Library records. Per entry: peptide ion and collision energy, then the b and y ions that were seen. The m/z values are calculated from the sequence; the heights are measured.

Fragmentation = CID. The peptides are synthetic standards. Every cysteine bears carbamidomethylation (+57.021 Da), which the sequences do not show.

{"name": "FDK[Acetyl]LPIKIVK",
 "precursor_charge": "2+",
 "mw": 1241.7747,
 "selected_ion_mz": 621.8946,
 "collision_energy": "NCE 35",
 "masses": [246.181,263.103,359.265,405.794,433.208,487.360,490.847,499.308,546.292,548.360,600.444,643.345,697.497,756.429,810.581,884.524,980.687,997.608,1095.714,1096.677],
 "heights": [5,2,4,1,47,6,73,5,21,22,4,2,100,6,25,4,10,13,2,23],
 "assignment": ["y(2)","b(2)","y(3)","y(7)²⁺","b(3)","y(4)","y(8)²⁺","b(8)²⁺","b(4)","y(9)²⁺","y(5)","b(5)","y(6)","b(6)","y(7)","b(7)","y(8)","b(8)","y(9)","b(9)"]}

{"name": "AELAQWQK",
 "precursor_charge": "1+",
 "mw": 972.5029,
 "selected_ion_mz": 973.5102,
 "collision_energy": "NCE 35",
 "masses": [314.171,385.208,461.251,513.267,589.309,660.346,699.346,773.430,827.405,902.473],
 "heights": [11,12,71,15,23,41,71,100,36,5],
 "assignment": ["b(3)","b(4)","y(3)","b(5)","y(4)","y(5)","b(6)","y(6)","b(7)","y(7)"]}

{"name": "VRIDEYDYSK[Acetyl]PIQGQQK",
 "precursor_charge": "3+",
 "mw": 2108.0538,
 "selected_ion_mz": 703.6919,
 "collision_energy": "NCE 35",
 "masses": [399.727,403.230,460.251,484.780,528.296,571.262,588.310,609.828,613.330,656.314,667.341,748.873,761.383,776.394,798.447,825.412,853.923,891.421,917.952,968.552,981.981,1054.484,1055.584,1141.516,1311.622],
 "heights": [38,1,14,11,6,6,12,2,2,69,2,1,4,4,100,17,2,4,8,3,10,7,6,5,15],
 "assignment": ["y(7)²⁺","y(3)","y(4)","y(8)²⁺","y(9)²⁺","b(9)²⁺","y(5)","y(10)²⁺","b(5)","b(10)²⁺","y(11)²⁺","y(12)²⁺","b(12)²⁺","b(6)","y(7)","b(13)²⁺","b(14)²⁺","b(7)","b(15)²⁺","y(8)","b(16)²⁺","b(8)","y(9)","b(9)","b(10)"]}

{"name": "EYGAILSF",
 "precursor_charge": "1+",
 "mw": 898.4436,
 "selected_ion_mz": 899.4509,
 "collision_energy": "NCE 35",
 "masses": [253.118,350.135,366.202,421.172,479.286,534.256,550.324,607.345,647.340,734.372,770.408],
 "heights": [1,2,2,10,6,61,4,5,100,68,2],
 "assignment": ["y(2)","b(3)","y(3)","b(4)","y(4)","b(5)","y(5)","y(6)","b(6)","b(7)","y(7)"]}

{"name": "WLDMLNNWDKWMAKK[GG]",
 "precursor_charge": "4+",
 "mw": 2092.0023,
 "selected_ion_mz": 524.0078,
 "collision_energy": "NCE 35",
 "masses": [197.781,230.648,259.807,261.156,296.168,300.171,302.506,340.848,389.251,402.874,415.198,440.889,453.255,460.288,478.903,510.768,516.598,546.238,560.278,591.328,598.620,603.808,611.625,636.315,658.808,659.322,660.830,717.851,751.848,773.365,774.393,777.408,817.368,852.887,887.408,897.427,916.934],
 "heights": [1,2,1,5,7,20,2,1,17,10,9,7,5,55,17,56,3,18,4,17,56,35,4,24,3,20,100,41,11,5,26,3,4,1,5,3,1],
 "assignment": ["y(4)³⁺","y(3)²⁺","y(5)³⁺","y(1)","y(4)²⁺","b(2)","y(6)³⁺","y(7)³⁺","y(2)","y(8)³⁺","b(3)","y(9)³⁺","y(6)²⁺","y(3)","y(10)³⁺","y(7)²⁺","y(11)³⁺","b(4)","y(12)³⁺","y(4)","y(13)³⁺","y(8)²⁺","b(14)³⁺","y(14)³⁺","b(10)²⁺","b(5)","y(9)²⁺","y(10)²⁺","b(11)²⁺","b(6)","y(11)²⁺","y(5)","b(12)²⁺","b(13)²⁺","b(7)","y(13)²⁺","b(14)²⁺"]}

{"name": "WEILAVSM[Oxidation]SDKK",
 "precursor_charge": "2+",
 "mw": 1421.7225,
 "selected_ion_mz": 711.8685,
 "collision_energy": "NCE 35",
 "masses": [275.208,316.129,356.171,390.235,429.213,441.223,477.267,497.766,542.297,554.308,613.334,618.829,624.302,638.816,799.435,810.403,881.440,946.470,994.524,1033.502,1107.608,1148.529,1236.650,1276.624],
 "heights": [18,56,5,3,31,7,8,10,10,61,20,13,21,11,43,66,100,5,71,2,43,21,3,15],
 "assignment": ["y(2)","b(2)","y(6)²⁺","y(3)","b(3)","y(8)²⁺","y(4)","y(9)²⁺","b(4)","y(10)²⁺","b(5)","y(11)²⁺","y(5)","b(11)²⁺","b(7)","y(7)","y(8)","b(8)","y(9)","b(9)","y(10)","b(10)","y(11)","b(11)"]}